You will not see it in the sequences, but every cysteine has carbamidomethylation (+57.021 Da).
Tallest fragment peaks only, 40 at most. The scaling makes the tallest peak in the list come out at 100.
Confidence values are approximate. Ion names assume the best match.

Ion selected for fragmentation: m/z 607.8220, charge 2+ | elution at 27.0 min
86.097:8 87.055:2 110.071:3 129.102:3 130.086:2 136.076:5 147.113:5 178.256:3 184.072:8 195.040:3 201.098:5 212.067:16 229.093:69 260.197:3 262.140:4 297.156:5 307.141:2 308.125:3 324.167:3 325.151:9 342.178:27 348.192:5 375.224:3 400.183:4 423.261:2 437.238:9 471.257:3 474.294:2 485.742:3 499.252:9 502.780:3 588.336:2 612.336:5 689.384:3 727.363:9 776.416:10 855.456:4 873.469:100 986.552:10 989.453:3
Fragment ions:
  873.469 y8
  229.093 b2
  342.178 b3
  212.067 b2-NH3
  776.416 y7
  986.552 y9
  499.252 internal PSTNV
  325.151 b3-NH3
  437.238 y8 2+
  86.097 L/I immonium
  147.113 y1
  612.336 internal PSTNVL
  201.098 a2
  400.183 internal PSTN
  855.456 y8-H2O
  262.140 y2
  129.102 y1-H2O
  375.224 y3
  689.384 y6
  324.167 b3-H2O
  588.336 y5
  474.294 y4
  87.055 a1
  130.086 y1-NH3
Match: NNLPSTNVLDK 99%
Modifications: none; Chemical formula: C51H87N15O19; Calculated mass: 1213.6303 Da; Mass error: -0.7 ppm; Matched intensity: 83%; Cleavages seen: 9 of 10; From protein: Unconventional myosin-Ia (MYO1A, Q9UBC5); Residues: 793-803; Species: Homo sapiens; Precursor neutral mass: 1213.629 Da

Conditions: The analysed material came from Homo sapiens. The digest was prepared with trypsin. Mass spectrometer Orbitrap Fusion Lumos, fragmentation HCD.